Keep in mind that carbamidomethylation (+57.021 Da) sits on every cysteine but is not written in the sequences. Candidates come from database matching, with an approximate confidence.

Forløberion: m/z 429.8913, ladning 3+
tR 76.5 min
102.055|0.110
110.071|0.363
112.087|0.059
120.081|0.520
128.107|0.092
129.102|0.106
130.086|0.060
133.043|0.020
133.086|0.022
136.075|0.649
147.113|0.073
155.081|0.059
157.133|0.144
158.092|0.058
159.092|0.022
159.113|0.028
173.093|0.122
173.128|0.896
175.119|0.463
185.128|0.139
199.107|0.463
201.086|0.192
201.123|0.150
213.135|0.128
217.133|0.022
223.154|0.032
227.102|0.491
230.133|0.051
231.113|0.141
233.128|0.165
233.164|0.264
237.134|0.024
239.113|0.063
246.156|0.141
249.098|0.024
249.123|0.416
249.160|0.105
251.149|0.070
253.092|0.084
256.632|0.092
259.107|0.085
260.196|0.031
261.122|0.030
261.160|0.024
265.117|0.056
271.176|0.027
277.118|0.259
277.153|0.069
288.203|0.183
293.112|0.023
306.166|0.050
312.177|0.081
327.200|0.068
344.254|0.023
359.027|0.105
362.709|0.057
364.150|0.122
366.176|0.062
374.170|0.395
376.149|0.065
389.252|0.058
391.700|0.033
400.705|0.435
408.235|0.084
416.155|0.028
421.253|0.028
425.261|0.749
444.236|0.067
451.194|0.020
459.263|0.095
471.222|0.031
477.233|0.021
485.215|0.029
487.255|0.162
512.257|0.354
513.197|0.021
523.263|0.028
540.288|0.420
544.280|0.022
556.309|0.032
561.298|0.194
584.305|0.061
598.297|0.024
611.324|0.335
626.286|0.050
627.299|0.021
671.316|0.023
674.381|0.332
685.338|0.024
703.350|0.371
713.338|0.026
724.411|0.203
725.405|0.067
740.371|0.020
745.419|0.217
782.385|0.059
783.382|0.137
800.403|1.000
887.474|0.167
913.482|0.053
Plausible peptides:
* SIAEYLVHEAR (confidence 0.90)
Mods: none
Formula: C57H90N16O18
Calculated monoisotopic mass: 1286.6619 Da
Intensity explained: 30%
Bonds covered: 8 of 10
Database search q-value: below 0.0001
Protein: Fatty acyl-CoA reductase (MEDL_13504, A0A8S3QUM1)
Annotation:
| m/z | ion |
|---|---|
| 102.055 | Imm-E |
| 110.071 | Imm-H |
| 112.087 | Imm-R-NH3 |
| 136.075 | Imm-Y |
| 158.092 | y1-NH3 |
| 173.128 | a2 |
| 175.119 | y1 |
| 201.123 | b2 |
| 246.156 | y2 |
| 256.632 | y4++ |
| 306.166 | y5++ |
| 362.709 | y6++ |
| 364.150 | int. AEY |
| 366.176 | int. VHE |
| 444.236 | y7++ |
| 477.233 | int. IAEY |
| 512.257 | y4 |
| 544.280 | y9++ |
| 611.324 | y5 |
| 724.411 | y6 |
| 887.474 | y7 |
| 913.482 | b8 |

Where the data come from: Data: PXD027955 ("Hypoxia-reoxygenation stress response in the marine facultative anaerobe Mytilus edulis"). Sampled organism(s): Mytilus edulis. Sample details: material: digestive gland mitochondria; extract: phosphoprotein enrichment; treatment: normoxic control. Cleaved with trypsin. Tandem mass spectra were obtained on Q Exactive.